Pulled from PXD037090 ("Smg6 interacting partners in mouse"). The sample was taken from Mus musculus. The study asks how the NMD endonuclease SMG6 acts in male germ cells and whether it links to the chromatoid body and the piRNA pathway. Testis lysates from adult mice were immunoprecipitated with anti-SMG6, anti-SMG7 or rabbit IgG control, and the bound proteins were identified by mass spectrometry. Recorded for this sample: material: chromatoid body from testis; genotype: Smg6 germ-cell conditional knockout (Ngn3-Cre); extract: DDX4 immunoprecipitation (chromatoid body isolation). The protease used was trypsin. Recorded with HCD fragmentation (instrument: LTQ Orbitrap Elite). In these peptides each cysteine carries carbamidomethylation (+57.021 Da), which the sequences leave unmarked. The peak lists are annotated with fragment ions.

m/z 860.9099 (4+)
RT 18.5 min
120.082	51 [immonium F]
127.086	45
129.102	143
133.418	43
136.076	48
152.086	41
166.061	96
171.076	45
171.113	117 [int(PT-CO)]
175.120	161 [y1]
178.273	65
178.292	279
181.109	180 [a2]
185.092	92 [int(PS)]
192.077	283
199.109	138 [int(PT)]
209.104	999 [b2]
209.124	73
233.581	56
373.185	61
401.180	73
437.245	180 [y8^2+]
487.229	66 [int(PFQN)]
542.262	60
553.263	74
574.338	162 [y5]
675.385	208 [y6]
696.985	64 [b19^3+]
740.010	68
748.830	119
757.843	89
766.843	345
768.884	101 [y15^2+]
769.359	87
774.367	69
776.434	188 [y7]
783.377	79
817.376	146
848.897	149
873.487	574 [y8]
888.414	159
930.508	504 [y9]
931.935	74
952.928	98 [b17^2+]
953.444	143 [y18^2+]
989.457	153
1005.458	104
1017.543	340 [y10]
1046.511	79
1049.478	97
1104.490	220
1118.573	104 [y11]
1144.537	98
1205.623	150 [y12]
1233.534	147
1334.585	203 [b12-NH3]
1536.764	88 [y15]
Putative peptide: AHPFQNMSSTIHPSHTMPSFSTSGPTTSQAIR (90%)
Modified residues: none; Elemental formula: C147H226N44O48S2; Precursor error: +2.0 ppm; Intensity explained: 57%; Bond coverage: 13 of 31; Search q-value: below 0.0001; Protein match: Polyadenylate-binding protein (Pabpc6, Q9D4E6); Location: 454-485; Taxon: Mus musculus